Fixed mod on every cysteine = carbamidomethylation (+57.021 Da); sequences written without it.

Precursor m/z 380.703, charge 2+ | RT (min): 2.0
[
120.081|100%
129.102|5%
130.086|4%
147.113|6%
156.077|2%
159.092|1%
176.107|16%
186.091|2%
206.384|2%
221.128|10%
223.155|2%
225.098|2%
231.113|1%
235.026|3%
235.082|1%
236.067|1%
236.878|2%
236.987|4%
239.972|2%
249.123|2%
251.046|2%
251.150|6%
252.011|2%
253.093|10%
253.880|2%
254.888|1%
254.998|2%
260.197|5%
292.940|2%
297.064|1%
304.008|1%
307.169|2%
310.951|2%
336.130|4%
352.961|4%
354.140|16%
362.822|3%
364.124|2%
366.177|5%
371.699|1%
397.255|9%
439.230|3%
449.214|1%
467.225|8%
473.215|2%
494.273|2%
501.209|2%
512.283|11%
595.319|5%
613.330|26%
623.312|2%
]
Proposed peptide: no reliable match
Measured neutral mass: 759.391 Da

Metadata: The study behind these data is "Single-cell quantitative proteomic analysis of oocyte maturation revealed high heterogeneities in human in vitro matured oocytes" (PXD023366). This one is from Homo sapiens. Sample conditions: material: oocyte (single cell); time: metaphase II; treatment: in vitro maturation. The sample was digested using trypsin. Instrument: Q Exactive HF; fragmentation: HCD.